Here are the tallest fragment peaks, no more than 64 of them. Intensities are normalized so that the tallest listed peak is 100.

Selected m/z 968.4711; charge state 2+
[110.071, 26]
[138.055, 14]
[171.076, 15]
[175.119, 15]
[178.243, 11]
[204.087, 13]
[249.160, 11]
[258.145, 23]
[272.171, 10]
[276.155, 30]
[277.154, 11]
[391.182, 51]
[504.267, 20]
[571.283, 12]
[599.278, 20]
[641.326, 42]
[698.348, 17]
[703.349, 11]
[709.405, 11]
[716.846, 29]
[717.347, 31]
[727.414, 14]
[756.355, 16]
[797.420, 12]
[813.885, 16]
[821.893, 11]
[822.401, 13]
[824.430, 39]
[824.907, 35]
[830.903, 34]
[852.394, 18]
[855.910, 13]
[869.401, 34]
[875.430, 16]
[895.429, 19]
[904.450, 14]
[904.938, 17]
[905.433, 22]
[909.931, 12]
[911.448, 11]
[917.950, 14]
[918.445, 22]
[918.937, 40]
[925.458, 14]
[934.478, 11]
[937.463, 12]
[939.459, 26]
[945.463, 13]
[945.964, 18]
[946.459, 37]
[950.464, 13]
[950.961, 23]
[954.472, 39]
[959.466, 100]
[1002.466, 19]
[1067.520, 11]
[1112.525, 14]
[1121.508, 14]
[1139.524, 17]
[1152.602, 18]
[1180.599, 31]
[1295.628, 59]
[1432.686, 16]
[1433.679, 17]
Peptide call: YLYLRN(deam)N(deam)QIDHIDEK (good, 95%)
PTMs: deamidation on N6 and deamidation on N7
Calculated mass: 1934.9374 Da
Error: -5.0 ppm
Share of listed intensity explained: 51%
Bond coverage: 11 of 14
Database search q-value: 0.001
From protein: Lumican (LUM, P51884)
Measured neutral mass: 1934.928 Da
Order not fixed by the main ion series: Y1-L2, Y3-R5
Identified fragments: 110.07 (imm H) | 249.16 (a2) | 258.15 (y2-18) | 276.16 (y2) | 277.15 (b2) | 391.18 (y3) | 504.27 (y4) | 641.33 (y5) | 709.41 (b5) | 716.85 (b11^2+) | 717.35 (b11^2+ 13C) | 756.36 (y6) | 821.89 (b13-18^2+) | 822.40 (b13-18^2+ 13C) | 824.43 (b6) | 830.90 (b13^2+) | 895.43 (b14^2+) | 939.46 (b7) | 959.47 (prec-18^2+) | 1067.52 (b8) | 1112.53 (y9) | 1152.60 (a9) | 1180.60 (b9) | 1295.63 (b10) | 1432.69 (b11) | 1433.68 (b11 13C)

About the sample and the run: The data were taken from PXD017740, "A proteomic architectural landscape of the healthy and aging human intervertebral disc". The specimen is from Homo sapiens. The sample: material: intervertebral disc; extract: 4M guanidine hydrochloride extract, tryptic peptides; fraction: high pH reversed-phase fraction 2. For digestion, trypsin was used. Spectra were acquired by HCD fragmentation; the instrument was Orbitrap Fusion Lumos.